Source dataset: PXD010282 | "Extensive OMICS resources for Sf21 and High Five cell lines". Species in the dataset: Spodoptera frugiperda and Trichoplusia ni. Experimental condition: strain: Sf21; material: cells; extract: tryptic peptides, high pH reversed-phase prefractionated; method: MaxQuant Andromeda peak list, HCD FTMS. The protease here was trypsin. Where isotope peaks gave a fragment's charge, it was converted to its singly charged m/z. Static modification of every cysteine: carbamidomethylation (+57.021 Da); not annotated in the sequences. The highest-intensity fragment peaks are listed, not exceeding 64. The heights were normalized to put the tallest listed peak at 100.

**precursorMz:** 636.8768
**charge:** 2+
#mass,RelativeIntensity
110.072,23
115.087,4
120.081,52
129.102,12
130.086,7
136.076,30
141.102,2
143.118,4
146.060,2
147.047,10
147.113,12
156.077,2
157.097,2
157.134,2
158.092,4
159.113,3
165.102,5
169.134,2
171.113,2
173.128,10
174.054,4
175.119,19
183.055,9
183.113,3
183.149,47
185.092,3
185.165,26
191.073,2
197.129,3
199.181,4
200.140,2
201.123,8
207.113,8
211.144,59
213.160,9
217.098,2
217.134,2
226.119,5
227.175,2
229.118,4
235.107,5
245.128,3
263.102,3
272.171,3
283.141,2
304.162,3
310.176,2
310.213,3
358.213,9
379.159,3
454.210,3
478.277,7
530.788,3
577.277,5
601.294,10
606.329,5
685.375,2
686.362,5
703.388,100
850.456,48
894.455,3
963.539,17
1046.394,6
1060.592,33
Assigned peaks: {"y1 +R": 175.119, "y4 +GFV": 478.277, "y5 +Q": 606.329, "y6 +P": 703.388, "y7 +F": 850.456, "y8 +L": 963.539, "y9 +P": 1060.592, "b2 +VL": 213.160, "b3 +P": 310.213, "y1-NH3": 158.092, "y6-NH3": 686.362, "a2": 185.165, "int(LP-CO)": 183.149, "int(LP)": 211.144, "int(FP-CO)": 217.134, "int(PQ)": 226.119, "int(FP)": 245.128, "int(PQG)": 283.141, "int(PLF)": 358.213, "immonium F": 120.081}
Call: VLPLFPQGFVR
Reliability: very strong, 99%
Modified residues: none; Chemical formula: C63H97N15O13; Share of listed intensity explained: 65%; Bond coverage: 7 of 10; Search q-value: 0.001